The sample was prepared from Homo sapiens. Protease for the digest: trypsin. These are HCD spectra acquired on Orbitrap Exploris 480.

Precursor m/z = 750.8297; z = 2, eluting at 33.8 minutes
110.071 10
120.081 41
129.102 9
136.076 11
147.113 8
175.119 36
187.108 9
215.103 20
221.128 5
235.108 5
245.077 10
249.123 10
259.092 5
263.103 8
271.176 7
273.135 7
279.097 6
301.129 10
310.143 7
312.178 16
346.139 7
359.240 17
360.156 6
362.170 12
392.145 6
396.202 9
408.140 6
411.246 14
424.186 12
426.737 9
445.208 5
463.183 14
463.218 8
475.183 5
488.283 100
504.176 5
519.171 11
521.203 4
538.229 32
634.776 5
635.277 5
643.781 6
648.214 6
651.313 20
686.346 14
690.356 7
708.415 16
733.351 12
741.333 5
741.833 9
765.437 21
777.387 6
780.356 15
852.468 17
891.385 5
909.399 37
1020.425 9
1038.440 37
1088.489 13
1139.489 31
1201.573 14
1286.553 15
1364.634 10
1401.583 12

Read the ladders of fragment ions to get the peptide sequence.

For precursor m/z 750.8297 and charge 2+: neutral mass 1499.645 Da.

y ladder (C-terminus first), start = water + proton (19.018):
y1 147.113: +128.095 = K
y2 310.143: +163.030 = M(+31.99)
y3 424.186: +114.043 = N
y4 538.229: +114.043 = N
y5 651.313: +113.084 = L/I
y6 780.356: +129.043 = E
y7 909.399: +129.043 = E
y8 1038.440: +129.041 = E
y9 1139.489: +101.049 = T
y10 1286.553: +147.064 = F
y11 1401.583: +115.030 = D
The whole peptide (MH+) lies 99.07 above the last y ion, matching V

The b series is read from the N-terminus and starts from a proton (1.007):
b2 215.103: +214.096 = tentatively D + V, order unknown
b3 362.170: +147.067 = F
b4 463.218: +101.048 = T

The matched peptide reads VDFTEEEINNM(+31.99)K and has a calculated mass of 1499.645 Da. The steps do not tell L from I, so the letters chosen there are not shown by the ladders.

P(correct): 90%
Assignments: 147.113 y1 +K; 310.143 y2 +M(+31.99); 424.186 y3 +N; 538.229 y4 +N; 651.313 y5 +I; 780.356 y6 +E; 909.399 y7 +E; 1038.440 y8 +E; 1139.489 y9 +T; 1286.553 y10 +F; 643.781 y10 2+; 1401.583 y11 +D; 215.103 b2 +VD; 362.170 b3 +F; 463.218 b4 +T; 129.102 y1-H2O; 521.203 y4-NH3; 891.385 y7-H2O; 1020.425 y8-H2O; 634.776 y10-H2O 2+; 445.208 b4-H2O; 187.108 a2; 221.128 FT-CO internal; 235.108 DF-CO internal; 249.123 FT internal; 259.092 EE internal; 263.103 DF internal; 120.081 Imm-F; 635.277 y10-H2O 2+ M+1